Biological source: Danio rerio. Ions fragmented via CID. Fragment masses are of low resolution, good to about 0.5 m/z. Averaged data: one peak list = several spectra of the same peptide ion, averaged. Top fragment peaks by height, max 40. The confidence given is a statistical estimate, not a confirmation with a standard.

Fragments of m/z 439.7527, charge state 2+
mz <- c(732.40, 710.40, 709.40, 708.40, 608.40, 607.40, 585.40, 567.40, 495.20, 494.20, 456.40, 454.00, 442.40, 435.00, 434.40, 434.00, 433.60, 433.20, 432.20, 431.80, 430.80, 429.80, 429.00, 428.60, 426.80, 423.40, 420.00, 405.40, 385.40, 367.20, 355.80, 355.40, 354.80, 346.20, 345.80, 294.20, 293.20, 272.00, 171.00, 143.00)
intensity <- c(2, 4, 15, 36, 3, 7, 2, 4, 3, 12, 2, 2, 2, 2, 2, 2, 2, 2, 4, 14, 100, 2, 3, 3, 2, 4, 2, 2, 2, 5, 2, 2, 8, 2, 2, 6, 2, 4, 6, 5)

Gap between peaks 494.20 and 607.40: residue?
Gap of 113.20 observed, consistent with residue mass 113.08 for leucine or isoleucine (L/I).

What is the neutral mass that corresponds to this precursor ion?
Using (m/z − 1.00728) × 2, the mass is 877.491 Da.

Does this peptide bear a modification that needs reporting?
No, there is none to report.

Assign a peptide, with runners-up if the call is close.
{"GITIAEFK": "99%"}

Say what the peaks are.
171.00,b_2
294.20,y_2
354.80,y_6²⁺
367.20,b_4-H2O
385.40,b_4
423.40,y_3
430.80,prec-H2O²⁺
456.40,b_5
494.20,y_4
495.20,y_4 13C
567.40,b_6-H2O
585.40,b_6
607.40,y_5
608.40,y_5 13C
708.40,y_6
709.40,y_6 13C
732.40,b_7

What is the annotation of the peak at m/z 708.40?
m/z 708.40: y_6, the last 6 residues (TIAEFK), charge 1+.

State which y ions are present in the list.
y2, y3, y4, y5 and y6.

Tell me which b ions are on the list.
b2, b4, b5, b6 and b7.